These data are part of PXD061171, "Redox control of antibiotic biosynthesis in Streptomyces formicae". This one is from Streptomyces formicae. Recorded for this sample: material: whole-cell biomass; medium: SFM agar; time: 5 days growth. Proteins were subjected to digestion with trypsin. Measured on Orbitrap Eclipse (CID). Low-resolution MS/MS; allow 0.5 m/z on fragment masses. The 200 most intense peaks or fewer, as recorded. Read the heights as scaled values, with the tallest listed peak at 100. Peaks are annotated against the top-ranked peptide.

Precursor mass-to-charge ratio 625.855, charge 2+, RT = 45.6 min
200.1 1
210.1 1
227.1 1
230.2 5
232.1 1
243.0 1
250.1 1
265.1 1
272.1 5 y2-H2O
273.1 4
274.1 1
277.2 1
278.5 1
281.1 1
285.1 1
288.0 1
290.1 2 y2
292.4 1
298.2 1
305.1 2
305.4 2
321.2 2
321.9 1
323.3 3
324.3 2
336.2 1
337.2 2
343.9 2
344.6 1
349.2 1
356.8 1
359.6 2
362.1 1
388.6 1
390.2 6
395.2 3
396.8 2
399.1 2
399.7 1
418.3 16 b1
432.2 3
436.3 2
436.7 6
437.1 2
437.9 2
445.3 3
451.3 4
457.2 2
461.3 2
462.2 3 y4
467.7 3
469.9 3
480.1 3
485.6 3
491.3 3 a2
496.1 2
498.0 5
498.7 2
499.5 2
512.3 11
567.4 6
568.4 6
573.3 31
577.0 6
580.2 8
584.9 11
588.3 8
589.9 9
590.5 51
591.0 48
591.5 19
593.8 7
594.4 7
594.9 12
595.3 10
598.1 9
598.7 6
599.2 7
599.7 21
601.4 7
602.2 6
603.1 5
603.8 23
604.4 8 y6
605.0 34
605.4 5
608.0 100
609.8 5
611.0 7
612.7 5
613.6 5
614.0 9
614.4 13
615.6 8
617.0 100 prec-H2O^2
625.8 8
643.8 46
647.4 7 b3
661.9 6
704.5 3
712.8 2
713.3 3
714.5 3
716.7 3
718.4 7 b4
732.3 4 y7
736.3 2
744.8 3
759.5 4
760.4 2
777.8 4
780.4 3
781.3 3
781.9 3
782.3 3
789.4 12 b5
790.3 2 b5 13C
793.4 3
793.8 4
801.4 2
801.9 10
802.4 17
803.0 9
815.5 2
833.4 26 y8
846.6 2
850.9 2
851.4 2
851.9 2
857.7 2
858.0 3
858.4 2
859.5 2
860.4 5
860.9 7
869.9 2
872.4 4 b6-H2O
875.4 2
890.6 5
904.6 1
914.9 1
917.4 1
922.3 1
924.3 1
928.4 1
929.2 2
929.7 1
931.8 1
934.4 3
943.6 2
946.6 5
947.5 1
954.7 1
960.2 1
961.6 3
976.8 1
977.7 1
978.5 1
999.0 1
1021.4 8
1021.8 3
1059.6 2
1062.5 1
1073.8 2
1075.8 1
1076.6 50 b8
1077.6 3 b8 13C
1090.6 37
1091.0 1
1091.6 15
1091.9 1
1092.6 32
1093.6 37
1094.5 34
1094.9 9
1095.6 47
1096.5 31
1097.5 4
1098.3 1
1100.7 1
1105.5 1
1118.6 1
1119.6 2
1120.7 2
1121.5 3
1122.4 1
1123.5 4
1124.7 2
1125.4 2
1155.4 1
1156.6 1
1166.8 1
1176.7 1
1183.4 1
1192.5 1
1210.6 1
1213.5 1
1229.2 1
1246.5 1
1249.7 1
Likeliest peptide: [+304.2071]-LTQAATADR (secure)
Modified residues: a TMTpro tag on the N-terminus; Chemical formula: C46[13C]7H92N14[15N]2O18; Taxon: Streptomyces formicae; Order not fixed by the main ion series: T6-A7